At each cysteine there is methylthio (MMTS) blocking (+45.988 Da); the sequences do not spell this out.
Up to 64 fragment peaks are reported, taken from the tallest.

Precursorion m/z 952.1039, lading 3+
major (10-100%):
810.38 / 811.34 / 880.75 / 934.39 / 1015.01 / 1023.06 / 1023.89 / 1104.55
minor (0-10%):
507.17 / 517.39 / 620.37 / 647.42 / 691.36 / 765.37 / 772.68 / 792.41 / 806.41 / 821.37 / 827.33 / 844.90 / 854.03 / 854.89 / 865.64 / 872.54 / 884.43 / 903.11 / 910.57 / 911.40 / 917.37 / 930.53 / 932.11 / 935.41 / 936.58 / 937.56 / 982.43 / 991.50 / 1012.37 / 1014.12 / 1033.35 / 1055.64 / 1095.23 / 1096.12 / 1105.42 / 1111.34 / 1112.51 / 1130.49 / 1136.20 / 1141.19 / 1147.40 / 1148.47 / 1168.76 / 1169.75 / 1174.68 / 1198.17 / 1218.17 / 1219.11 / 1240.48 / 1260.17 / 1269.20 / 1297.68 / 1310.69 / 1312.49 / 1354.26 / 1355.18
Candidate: LEFADAYPQYQFAYNVQDAITGDSK (good)
Calculated monoisotopic mass: 2853.3134 Da; Explained intensity: 45%; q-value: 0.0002; Residues the ladder does not order: L1-A6, P8-Q9, Y10-A13, Y14-V16, D18-A19, T21-K25
Ion assignments: 507.17 -> y5 | 620.37 -> y6 | 806.41 -> y8 | 810.38 -> b7 | 811.34 -> b7 M+1 | 910.57 -> y16(2+) | 917.37 -> y9-17 | 934.39 -> y9 | 935.41 -> y9 M+1 | 1014.12 -> y18-18(2+) | 1023.06 -> y18(2+) | 1104.55 -> y19(2+) | 1130.49 -> y11-17 | 1310.69 -> y12

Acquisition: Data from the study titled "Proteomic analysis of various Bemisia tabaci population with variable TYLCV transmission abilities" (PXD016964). Species sampled: Bemisia tabaci. Whole-body proteomes of nine laboratory-reared whitefly populations from two cryptic species (MEAM1 and MED) differing in their ability to transmit Tomato yellow leaf curl virus were compared. The aim was to find insect and bacterial symbiont proteins associated with efficient virus transmission, with three biological and three technical replicates per population. Conditions of this sample: material: whole adult insects; medium: cotton seedlings. Digestion of the proteins employed trypsin. What were the spectra measured on? LTQ Orbitrap Velos. MS2 resolution: low (0.5 m/z tolerance).